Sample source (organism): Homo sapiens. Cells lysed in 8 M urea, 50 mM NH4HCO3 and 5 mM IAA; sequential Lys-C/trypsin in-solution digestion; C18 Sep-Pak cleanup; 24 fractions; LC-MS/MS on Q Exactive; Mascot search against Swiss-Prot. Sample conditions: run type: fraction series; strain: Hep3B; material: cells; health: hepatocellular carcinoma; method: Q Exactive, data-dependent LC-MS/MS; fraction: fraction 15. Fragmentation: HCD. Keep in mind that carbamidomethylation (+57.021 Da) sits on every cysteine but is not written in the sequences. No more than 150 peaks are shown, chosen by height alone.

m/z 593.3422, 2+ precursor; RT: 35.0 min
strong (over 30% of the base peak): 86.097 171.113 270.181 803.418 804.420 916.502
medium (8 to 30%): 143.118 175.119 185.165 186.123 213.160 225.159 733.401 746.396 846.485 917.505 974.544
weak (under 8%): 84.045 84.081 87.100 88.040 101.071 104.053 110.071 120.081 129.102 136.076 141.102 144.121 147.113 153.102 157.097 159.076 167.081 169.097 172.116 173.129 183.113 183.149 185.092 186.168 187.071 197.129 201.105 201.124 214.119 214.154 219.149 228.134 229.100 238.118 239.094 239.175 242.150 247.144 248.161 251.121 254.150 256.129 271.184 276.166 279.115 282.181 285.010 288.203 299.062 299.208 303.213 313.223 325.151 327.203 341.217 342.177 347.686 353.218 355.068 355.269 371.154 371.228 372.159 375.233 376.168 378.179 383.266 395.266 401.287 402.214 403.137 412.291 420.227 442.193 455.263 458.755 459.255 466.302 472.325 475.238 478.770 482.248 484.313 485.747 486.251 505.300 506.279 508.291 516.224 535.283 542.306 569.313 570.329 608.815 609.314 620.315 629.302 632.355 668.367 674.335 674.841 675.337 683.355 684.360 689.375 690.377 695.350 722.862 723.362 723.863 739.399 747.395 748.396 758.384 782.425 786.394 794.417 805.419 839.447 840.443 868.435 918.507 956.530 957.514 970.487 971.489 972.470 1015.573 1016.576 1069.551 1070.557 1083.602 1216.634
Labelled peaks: 175.119 [y1] | 288.203 [y2] | 401.287 [y3] | 472.325 [y4] | 632.355 [y5] | 689.375 [y6] | 746.396 [y7] | 803.418 [y8] | 402.214 [y8^2+] | 916.502 [y9] | 458.755 [y9^2+] | 1015.573 [y10] | 508.291 [y10^2+] | 171.113 [b2] | 270.181 [b3] | 383.266 [b4] | 786.394 [y8-NH3] | 153.102 [b2-H2O] | 143.118 [a2] | 355.269 [a4] | 185.165 [internal IV-CO] | 213.160 [internal IV] | 228.134 [internal LGG] | 327.203 [internal VLGG] | 86.097 [imm(L/I)] | 87.100 [imm(L/I) iso1] | 144.121 [a2 iso1] | 172.116 [b2 iso1] | 186.168 [internal IV-CO iso1] | 271.184 [b3 iso1] | 459.255 [y9^2+ iso1] | 690.377 [y6 iso1] | 747.395 [y7 iso1] | 748.396 [y7 iso2] | 804.420 [y8 iso1] | 805.419 [y8 iso2] | 917.505 [y9 iso1] | 918.507 [y9 iso2] | 1016.576 [y10 iso1]
Top candidate: GIVLGGGCALLR
Confidence: 99%
PTMs: only the fixed ones
Calculated mass: 1184.6700 Da
Precursor mass error: -0.1 ppm
Explained intensity: 61%
Bond coverage: 10 of 11
Protein match: 60 kDa heat shock protein, mitochondrial (HSPD1, P10809)
Neutral mass: 1184.670 Da
Likely co-fragmented peptide: NVQILNMVTR, charge 2, m/z 594.33; its peaks: 214.119 [b2] | 276.166 [y2] | 342.177 [b3] | 375.233 [y3] | 455.263 [b4] | 620.315 [y5] | 733.401 [y6] | 846.485 [y7] | 974.544 [y8]